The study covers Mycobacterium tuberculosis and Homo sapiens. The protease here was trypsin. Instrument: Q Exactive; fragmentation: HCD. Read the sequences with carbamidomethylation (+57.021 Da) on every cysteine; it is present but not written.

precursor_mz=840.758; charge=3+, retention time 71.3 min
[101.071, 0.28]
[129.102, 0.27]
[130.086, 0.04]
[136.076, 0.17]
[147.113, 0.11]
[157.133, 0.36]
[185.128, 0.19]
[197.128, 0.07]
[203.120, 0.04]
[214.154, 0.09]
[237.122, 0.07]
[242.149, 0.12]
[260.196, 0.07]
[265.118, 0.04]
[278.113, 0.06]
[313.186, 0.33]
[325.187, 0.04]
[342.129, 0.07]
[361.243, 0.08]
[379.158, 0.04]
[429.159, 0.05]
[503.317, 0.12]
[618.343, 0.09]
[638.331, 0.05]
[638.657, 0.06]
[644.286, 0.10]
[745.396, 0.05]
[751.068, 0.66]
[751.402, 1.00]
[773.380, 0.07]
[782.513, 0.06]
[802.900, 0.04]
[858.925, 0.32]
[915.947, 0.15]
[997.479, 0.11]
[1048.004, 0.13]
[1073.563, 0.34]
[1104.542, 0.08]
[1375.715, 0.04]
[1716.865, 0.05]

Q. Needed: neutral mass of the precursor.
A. 2519.252 Da, which is the difference m/z − 1.00728 multiplied by 3.

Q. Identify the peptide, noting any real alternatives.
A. AIQLTYNPDESSKPNMIDAATLK
How sure: high, 99%
Other possibilities: none

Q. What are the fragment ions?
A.
157.133  a2
1073.563  y10
313.186  b3
858.925  y16(2+)
101.071  immonium Q
129.102  y1-18
185.128  b2
136.076  immonium Y
915.947  y17(2+)
1048.004  y19(2+)
242.149  internal IQ
503.317  y5
997.479  y18(2+)
147.113  y1
644.286  internal PDESSK
214.154  internal IQ-28
618.343  y6
1104.542  y20(2+)
361.243  y3
342.129  internal PDE
260.196  y2
237.122  internal TY-28
278.113  internal YN
429.159  internal PDES
130.086  y1-17
265.118  internal TY
1375.715  y13
379.158  internal TYN

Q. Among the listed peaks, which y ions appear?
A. y1, y2, y3, y5, y6, y10, y13, y16, y17, y18, y19 and y20.

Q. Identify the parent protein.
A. Fibrinogen gamma chain (FGG, P02679, Homo sapiens), residues 89 to 111.